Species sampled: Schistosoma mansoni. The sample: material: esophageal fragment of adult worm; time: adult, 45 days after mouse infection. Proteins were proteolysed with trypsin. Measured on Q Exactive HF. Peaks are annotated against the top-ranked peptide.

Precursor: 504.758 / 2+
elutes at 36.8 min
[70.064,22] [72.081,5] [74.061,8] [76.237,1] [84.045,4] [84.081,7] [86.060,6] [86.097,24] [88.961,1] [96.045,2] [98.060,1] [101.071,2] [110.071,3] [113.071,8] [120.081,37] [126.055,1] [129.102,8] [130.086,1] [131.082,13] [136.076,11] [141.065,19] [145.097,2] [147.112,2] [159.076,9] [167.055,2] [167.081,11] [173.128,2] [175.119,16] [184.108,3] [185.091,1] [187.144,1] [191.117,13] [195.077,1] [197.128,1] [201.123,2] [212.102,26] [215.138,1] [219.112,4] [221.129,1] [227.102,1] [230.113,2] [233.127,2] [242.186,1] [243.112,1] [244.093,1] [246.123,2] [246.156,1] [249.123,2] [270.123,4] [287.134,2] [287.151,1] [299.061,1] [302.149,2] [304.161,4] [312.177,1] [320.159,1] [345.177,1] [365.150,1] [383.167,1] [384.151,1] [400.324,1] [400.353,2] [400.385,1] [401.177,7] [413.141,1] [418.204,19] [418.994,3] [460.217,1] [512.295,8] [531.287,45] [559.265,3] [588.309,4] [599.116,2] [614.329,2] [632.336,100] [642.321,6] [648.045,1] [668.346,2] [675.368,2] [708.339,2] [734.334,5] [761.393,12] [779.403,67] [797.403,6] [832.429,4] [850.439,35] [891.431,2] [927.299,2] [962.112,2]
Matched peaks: {"175.119": "y1", "304.161": "y2", "418.204": "y3", "531.287": "y4", "632.336": "y5", "779.403": "y6", "850.439": "y7", "159.076": "b2", "230.113": "b3", "287.134": "y2-NH3", "401.177": "y3-NH3", "614.329": "y5-H2O", "761.393": "y6-H2O", "832.429": "y7-H2O", "141.065": "b2-H2O", "212.102": "b3-H2O", "460.217": "b5-H2O", "131.082": "a2", "187.144": "int. TL-CO", "191.117": "int. AF-CO", "197.128": "int. TL-H2O", "215.138": "int. TL", "219.112": "int. AF", "221.129": "int. FT-CO", "244.093": "int. NE", "249.123": "int. FT", "302.149": "int. TAF-H2O", "320.159": "int. TAF", "74.061": "imm(T)", "84.045": "imm(E-H2O)", "86.097": "imm(L/I)", "120.081": "imm(F)"}
Leading candidate: GTAFTLNER
How sure: 0.99
Chemical formula: C43H69N13O15 | Calculated mass: 1007.5036 Da | Explained intensity: 73% | Bond coverage: 7 of 8 | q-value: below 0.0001 | Observed mass: 1007.501 Da | Residues whose order the peaks leave open: G1-T2